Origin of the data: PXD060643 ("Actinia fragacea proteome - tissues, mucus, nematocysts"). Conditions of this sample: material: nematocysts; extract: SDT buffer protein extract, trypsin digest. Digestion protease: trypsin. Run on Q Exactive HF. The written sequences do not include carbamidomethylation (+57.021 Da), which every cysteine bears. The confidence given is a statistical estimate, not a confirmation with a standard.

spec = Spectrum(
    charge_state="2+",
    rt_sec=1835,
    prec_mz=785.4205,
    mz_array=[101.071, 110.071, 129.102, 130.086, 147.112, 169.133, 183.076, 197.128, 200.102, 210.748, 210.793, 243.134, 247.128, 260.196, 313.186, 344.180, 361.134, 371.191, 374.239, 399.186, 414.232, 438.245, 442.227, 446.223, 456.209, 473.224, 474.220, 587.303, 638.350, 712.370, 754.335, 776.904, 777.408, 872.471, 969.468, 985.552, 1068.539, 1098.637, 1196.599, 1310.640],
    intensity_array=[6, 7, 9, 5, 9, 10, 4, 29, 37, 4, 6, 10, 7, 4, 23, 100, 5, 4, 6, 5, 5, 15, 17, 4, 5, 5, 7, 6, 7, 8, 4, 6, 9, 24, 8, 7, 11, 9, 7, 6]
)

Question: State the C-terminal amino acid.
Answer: Lysine (K)

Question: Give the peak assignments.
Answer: 147.112 is y1 +K, 260.196 is y2 +L, 374.239 is y3 +N, 712.370 is b6, 969.468 is b8 +QE, 1068.539 is b9 +V, 1196.599 is b10 +Q, 1310.640 is b11 +N, 129.102 is y1-H2O, 130.086 is y1-NH3, 776.904 is precursor-NH3++, 101.071 is immonium Q, 777.408 is precursor-NH3++ M+1

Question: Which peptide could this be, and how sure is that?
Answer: RNAQLEQEVQNLK
Match probability: 0.99